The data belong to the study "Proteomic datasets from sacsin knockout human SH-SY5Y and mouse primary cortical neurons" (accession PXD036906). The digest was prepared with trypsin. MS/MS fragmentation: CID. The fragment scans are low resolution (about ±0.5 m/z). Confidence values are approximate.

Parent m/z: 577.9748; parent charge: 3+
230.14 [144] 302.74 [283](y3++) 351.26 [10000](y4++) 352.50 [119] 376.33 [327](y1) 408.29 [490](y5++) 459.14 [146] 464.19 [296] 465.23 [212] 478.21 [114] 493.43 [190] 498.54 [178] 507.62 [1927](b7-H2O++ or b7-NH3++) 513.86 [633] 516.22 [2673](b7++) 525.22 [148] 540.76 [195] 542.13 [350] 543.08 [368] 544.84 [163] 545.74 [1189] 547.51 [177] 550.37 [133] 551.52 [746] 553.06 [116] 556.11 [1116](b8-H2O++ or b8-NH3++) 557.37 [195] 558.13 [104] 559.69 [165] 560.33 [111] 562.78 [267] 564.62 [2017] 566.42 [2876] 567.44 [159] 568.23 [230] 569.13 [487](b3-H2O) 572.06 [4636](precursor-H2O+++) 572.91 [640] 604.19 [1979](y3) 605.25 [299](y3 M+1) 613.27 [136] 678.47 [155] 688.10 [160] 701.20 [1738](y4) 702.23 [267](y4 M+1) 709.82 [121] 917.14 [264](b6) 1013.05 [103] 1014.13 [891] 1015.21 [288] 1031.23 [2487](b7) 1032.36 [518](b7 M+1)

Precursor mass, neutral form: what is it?
1730.903 Da, from (m/z − 1.00728) × 3.

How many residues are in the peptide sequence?
Its length is 11 residues.

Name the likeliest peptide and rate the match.
[+229.1629]-QQTTDNNPPMK[+229.1629]
How sure: 0.99
Competing matches: -

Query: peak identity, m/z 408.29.
The peak at m/z 408.29 is assigned to y5++, which represents the last 5 residues (NPPMK), charge 2+.

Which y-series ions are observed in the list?
y1, y3, y4 and y5.